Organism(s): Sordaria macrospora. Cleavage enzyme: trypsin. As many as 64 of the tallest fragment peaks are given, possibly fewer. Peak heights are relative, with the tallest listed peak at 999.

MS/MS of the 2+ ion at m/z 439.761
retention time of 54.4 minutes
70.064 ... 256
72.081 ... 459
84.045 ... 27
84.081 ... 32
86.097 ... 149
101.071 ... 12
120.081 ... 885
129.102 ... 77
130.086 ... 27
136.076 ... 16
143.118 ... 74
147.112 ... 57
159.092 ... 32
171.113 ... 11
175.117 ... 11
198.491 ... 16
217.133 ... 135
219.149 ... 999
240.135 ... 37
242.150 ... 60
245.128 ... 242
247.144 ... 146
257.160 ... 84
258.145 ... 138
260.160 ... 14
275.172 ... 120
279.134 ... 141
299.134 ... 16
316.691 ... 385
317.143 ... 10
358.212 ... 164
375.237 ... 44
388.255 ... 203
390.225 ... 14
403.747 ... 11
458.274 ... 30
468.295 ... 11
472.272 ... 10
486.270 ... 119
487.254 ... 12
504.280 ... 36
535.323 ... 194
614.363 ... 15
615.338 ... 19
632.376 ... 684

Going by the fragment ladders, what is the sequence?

The precursor appears at m/z 439.761 with charge 2+; its neutral mass is 877.507 Da.

y series, read from the C-terminus, beginning at water plus a proton (19.018):
y1 147.112: +128.094 = K
y2 275.172: +128.060 = Q
y3 388.255: +113.083 = L/I
y4 535.323: +147.068 = F
y5 632.376: +97.053 = P
Last y ion to MH+: 246.14 = a gap that could be F + V

That gives [gap 246.14]PFLQK; these steps do not settle the rest. L is written for L/I.

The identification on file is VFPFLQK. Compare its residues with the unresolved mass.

VF weighs 246.137, for the gap of 246.14.
Whole peptide: calculated 877.506 Da, measured 877.507.

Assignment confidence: high
Fragment assignments: 70.06 imm P | 72.08 imm V | 84.05 imm Q-NH3 | 84.08 imm K-NH3 | 86.10 imm L/I | 101.07 imm Q | 120.08 imm F | 129.10 y1-H2O | 130.09 y1-NH3 | 147.11 y1 | 217.13 internal FP-CO | 219.15 a2 | 242.15 internal LQ | 245.13 internal FP | 247.14 b2 | 257.16 y2-H2O | 258.15 y2-NH3 | 275.17 y2 | 316.69 y5++ | 358.21 internal PFL | 388.26 y3 | 390.23 y6++ | 486.27 internal PFLQ | 535.32 y4 | 632.38 y5